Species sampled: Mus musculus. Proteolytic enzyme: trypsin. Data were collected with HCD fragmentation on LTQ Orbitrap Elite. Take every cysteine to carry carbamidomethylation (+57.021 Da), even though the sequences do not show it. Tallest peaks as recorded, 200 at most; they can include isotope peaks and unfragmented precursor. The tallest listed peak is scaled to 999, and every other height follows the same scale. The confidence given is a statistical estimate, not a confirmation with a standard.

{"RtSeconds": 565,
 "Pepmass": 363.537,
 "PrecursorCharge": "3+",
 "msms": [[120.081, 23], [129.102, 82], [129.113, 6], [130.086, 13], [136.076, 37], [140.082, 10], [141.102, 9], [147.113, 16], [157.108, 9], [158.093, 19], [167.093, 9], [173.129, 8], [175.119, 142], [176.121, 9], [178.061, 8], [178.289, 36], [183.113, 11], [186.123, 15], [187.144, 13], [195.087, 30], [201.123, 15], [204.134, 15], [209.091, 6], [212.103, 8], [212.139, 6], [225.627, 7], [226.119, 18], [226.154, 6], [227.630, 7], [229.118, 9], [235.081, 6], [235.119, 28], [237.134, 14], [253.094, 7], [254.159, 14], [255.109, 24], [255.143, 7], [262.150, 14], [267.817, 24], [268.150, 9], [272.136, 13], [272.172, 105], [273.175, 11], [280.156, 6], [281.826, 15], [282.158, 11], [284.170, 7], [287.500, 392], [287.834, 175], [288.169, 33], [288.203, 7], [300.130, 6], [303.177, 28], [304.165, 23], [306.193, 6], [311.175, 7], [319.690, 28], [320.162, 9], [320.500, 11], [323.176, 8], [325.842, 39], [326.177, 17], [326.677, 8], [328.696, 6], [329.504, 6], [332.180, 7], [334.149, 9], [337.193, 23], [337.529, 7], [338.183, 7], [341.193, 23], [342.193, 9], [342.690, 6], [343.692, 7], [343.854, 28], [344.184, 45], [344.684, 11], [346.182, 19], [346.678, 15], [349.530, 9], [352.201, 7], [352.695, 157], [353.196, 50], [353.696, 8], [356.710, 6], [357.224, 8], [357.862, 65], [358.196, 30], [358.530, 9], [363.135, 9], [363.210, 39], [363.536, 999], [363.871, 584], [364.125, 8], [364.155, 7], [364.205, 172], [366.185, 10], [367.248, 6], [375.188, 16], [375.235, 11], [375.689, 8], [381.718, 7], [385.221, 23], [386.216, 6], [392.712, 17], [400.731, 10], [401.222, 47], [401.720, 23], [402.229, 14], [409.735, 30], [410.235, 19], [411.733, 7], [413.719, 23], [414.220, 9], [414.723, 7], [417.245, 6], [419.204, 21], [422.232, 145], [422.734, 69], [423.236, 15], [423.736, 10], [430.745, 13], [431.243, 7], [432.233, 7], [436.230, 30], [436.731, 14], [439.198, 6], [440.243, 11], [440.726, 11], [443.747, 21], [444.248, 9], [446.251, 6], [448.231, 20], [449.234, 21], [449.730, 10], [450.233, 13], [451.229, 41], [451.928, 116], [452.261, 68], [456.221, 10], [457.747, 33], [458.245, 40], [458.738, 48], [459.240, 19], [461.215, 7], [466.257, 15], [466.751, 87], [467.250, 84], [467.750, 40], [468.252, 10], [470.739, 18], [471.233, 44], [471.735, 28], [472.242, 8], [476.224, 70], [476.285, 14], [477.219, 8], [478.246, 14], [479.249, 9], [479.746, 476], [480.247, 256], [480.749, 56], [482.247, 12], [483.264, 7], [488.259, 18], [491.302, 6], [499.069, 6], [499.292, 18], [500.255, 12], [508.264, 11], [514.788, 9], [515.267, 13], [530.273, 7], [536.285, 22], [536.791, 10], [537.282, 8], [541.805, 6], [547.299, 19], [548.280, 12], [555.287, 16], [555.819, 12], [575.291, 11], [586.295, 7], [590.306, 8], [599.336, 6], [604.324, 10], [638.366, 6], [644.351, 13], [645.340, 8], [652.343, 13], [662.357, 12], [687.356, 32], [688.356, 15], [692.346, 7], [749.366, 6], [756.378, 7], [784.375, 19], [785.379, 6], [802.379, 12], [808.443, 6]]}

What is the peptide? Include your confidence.
LDRPRFER, probability 99%

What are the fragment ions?
mz,ion
120.081,immonium F
129.113,immonium R
157.108,y1-H2O
158.093,y1-NH3
175.119,y1
176.121,y1 13C
201.123,a2
226.119,y3^2
229.118,b2
287.500,y6^3
287.834,y6^3 13C
288.169,y6^3 13C2
304.165,y2
311.175,b5-NH3^2
319.690,b5^2
325.842,y7^3
326.177,y7^3 13C
343.692,y5-H2O^2
344.184,y5-NH3^2
344.684,y5-NH3^2 13C
352.695,y5^2
353.196,y5^2 13C
353.696,y5^2 13C2
357.224,a3
357.862,p-NH3^3
358.196,p-NH3^3 13C
358.530,p-NH3^3 13C2
363.536,p^3
363.871,p^3 13C
364.205,p^3 13C2
385.221,b3
422.232,y6-NH3^2
422.734,y6-NH3^2 13C
423.236,y6-NH3^2 13C2
423.736,y6-NH3^2 13C3
430.745,y6^2
431.243,y6^2 13C
449.234,b7-NH3^2
451.229,y3
457.747,b7^2
479.746,y7-NH3^2
480.247,y7-NH3^2 13C
480.749,y7-NH3^2 13C2
488.259,y7^2
530.273,internal PRFE
590.306,y4-NH3
687.356,y5-NH3
688.356,y5-NH3 13C